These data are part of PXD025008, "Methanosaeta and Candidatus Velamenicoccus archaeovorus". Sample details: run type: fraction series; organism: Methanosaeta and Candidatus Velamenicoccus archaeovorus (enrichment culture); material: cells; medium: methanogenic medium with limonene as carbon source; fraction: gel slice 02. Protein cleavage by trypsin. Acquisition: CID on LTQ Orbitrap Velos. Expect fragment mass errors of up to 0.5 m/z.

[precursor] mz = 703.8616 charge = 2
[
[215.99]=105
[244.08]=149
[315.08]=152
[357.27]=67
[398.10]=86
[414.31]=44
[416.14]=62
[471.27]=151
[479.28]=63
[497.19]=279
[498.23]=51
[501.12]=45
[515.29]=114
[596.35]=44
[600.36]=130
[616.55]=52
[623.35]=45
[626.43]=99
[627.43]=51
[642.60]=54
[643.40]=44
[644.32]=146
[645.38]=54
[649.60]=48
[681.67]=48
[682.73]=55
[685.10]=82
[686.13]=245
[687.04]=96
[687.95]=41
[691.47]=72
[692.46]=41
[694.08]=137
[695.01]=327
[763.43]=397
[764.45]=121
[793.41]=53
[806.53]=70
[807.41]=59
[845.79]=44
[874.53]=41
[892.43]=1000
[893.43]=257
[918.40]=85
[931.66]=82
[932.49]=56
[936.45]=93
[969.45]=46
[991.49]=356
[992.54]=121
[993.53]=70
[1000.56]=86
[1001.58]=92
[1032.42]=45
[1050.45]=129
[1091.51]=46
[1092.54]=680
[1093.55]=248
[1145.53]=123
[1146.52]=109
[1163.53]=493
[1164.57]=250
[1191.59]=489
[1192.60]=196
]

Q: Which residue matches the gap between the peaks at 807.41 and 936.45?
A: gap=129.04; residue=glutamate (E); residue mass=129.04

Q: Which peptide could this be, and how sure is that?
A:
1. SQVTVEYEGGLPK: 99%

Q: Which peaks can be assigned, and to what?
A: 244.08 [y2+], 357.27 [y3+], 414.31 [y4+], 471.27 [y5+], 600.36 [y6+], 763.43 [y7+], 892.43 [y8+], 991.49 [y9+], 1092.54 [y10+], 1191.59 [y11+], 596.35 [y11++], 215.99 [b2+], 315.08 [b3+], 416.14 [b4+], 515.29 [b5+], 644.32 [b6+], 807.41 [b7+], 936.45 [b8+], 1050.45 [b10+], 1163.53 [b11+], 874.53 [y8-H2O+], 398.10 [b4-H2O+], 497.19 [b5-H2O+], 918.40 [b8-H2O+], 1032.42 [b10-H2O+], 1145.53 [b11-H2O+], 695.01 [precursor-H2O++], 645.38 [b6+ isotope], 764.45 [y7+ isotope], 893.43 [y8+ isotope], 992.54 [y9+ isotope], 1093.55 [y10+ isotope], 1164.57 [b11+ isotope], 1192.60 [y11+ isotope]

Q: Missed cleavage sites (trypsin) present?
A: It has none.

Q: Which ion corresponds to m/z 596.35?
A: At m/z 596.35: y11++, corresponding to the last 11 residues (VTVEYEGGLPK), charge 2+.

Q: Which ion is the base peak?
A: m/z 892.43 is due to y8+, that is, the last 8 residues (EYEGGLPK), charge 1+.